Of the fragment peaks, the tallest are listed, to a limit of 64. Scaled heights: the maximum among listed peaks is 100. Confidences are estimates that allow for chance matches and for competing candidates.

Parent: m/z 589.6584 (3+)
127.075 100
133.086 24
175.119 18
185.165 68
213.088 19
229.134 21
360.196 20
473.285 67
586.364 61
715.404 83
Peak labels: 175.119 y(1) | 185.165 a(2) | 213.088 internal DP | 360.196 y(3) | 473.285 y(4) | 586.364 y(5) | 715.404 y(6)
Candidate: LVGLDPDTAGLEIINAR
Confidence in the match: 0.90
PTMs: none | Chemical formula: C77H131N21O26 | Calculated mass: 1765.9574 Da | Precursor error: -2.3 ppm | Share of listed intensity explained: 70% | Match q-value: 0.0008 | Protein match: NADP-dependent malic enzyme (CCNA_03663, A0A0H3CFK2) | Residues: 494-510 | Organism: Caulobacter vibrioides | Measured neutral mass: 1765.953 Da

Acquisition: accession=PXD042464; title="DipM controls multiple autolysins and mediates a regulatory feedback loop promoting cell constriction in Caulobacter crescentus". Sample source (organism): Caulobacter vibrioides. Conditions of this sample: strain: NA1000 derivative; material: cells; extract: anti-FLAG co-immunoprecipitation after formaldehyde crosslinking. Protease: trypsin. Data were collected with HCD fragmentation on Q Exactive Plus.